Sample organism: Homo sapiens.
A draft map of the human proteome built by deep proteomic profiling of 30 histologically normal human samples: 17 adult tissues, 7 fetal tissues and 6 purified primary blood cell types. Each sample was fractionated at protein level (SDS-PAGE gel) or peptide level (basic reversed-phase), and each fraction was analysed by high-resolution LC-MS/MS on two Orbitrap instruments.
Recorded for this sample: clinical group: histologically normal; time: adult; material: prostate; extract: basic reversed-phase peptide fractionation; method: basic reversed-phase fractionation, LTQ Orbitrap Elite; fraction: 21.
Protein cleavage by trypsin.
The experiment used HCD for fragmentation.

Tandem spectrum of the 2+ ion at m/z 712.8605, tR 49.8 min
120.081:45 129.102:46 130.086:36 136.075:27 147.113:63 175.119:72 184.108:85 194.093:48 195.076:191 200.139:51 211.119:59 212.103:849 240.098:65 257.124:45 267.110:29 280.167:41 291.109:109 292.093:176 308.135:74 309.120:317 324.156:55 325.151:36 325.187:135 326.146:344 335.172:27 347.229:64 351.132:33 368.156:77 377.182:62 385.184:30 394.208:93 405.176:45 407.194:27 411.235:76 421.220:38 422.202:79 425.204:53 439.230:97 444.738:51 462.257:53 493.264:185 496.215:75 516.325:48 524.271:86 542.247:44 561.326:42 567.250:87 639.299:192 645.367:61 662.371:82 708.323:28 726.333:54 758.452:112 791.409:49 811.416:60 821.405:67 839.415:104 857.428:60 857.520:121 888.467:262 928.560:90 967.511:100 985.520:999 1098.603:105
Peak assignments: 147.113 -> y1 +K; 347.229 -> y3 +SL; 462.257 -> y4 +D; 561.326 -> y5 +V; 662.371 -> y6 +T; 791.409 -> y7 +E; 888.467 -> y8 +P; 444.738 -> y8^2; 985.520 -> y9 +P; 493.264 -> y9^2; 1098.603 -> y10 +L; 212.103 -> b2 +NP; 326.146 -> b3 +N; 439.230 -> b4 +L; 129.102 -> y1-18; 130.086 -> y1-17; 967.511 -> y9-18; 194.093 -> b2-18; 195.076 -> b2-17; 308.135 -> b3-18; 309.120 -> b3-17; 421.220 -> b4-18; 422.202 -> b4-17; 184.108 -> a2; 411.235 -> a4; 324.156 -> int PPE; 325.187 -> int PNL; 425.204 -> int PPET; 524.271 -> int PPETV; 542.247 -> int PETVD; 639.299 -> int PPETVD
Possible peptides:
- NPNLPPETVDSLK selected as M+1, fairly confident
Explained intensity: 70%; Bond coverage: 10 of 12; From protein: Apolipoprotein D (APOD, P05090); Taxon: Homo sapiens; Precursor neutral mass: 1423.706 Da (M+1 peak); Order not fixed by the main ion series: N1-P2, S11-L12